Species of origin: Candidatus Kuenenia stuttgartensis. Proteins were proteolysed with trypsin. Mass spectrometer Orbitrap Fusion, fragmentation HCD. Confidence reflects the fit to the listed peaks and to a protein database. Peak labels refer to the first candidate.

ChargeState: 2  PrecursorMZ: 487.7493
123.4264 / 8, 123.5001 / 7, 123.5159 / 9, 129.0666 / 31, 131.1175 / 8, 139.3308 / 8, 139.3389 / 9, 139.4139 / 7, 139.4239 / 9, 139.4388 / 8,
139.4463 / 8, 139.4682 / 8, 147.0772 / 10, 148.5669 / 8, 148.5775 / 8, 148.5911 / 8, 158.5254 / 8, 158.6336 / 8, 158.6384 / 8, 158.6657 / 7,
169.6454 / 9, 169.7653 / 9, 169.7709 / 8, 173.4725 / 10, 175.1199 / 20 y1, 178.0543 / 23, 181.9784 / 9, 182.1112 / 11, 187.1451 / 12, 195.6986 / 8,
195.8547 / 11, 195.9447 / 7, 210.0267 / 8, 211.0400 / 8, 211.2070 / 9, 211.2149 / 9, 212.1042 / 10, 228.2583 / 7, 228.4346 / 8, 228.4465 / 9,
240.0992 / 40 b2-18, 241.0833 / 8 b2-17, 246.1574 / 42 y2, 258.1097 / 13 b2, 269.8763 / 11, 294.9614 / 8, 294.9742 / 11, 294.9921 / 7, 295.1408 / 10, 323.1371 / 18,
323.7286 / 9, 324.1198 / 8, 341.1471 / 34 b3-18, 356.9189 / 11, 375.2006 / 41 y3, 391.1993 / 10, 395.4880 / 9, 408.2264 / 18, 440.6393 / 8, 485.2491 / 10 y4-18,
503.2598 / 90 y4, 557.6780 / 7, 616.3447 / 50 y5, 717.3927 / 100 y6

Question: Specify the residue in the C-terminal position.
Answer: Arginine, written R.

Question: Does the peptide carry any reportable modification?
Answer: Negative.

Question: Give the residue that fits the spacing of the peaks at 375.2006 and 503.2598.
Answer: Here the gap is 128.0592, a match for glutamine (Q) with its residue mass of 128.0586.

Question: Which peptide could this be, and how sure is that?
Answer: EQTLQEAR, high

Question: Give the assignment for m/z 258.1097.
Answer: The ion b2 gives the peak at m/z 258.1097; it corresponds to the first 2 residues (EQ), charge 1+.

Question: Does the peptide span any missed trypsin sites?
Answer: Missed sites: 0.

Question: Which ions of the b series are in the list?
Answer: b2.